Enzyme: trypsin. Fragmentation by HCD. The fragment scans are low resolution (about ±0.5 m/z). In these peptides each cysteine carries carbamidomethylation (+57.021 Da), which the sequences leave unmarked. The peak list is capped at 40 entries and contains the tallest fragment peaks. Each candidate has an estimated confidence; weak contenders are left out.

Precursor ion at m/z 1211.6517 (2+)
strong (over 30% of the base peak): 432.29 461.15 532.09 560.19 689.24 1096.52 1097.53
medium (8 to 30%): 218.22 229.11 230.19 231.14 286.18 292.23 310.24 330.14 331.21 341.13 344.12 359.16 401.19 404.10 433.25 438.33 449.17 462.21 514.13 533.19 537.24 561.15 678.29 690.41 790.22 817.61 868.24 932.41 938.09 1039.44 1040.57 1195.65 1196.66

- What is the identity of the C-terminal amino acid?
  Lysine [K].

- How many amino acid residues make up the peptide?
  Number of residues: 22.

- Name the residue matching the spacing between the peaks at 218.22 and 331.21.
  The gap is 112.99, which matches leucine or isoleucine (L/I), residue mass 113.08.

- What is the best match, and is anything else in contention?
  {"[Gln->pyro-Glu]-QEYGVETKPVIVGPYTFVTLAK": "99%"}

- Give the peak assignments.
  b4 at 461.15, b5 at 560.19, y4 at 432.29, b6 at 689.24, y10 at 1096.52, y2 at 218.22, b3 at 404.10, b5 13C at 561.15, b4 13C at 462.21, y3 at 331.21, y11 at 1195.65, b7 at 790.22, y6 at 678.29, y9 at 1039.44, y4 13C at 433.25, b6 13C at 690.41, y9 13C at 1040.57

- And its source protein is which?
  5-methyltetrahydropteroyltriglutamate--homocysteine methyltransferase (metE, P80877), residues 147 to 168.

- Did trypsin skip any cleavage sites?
  Zero.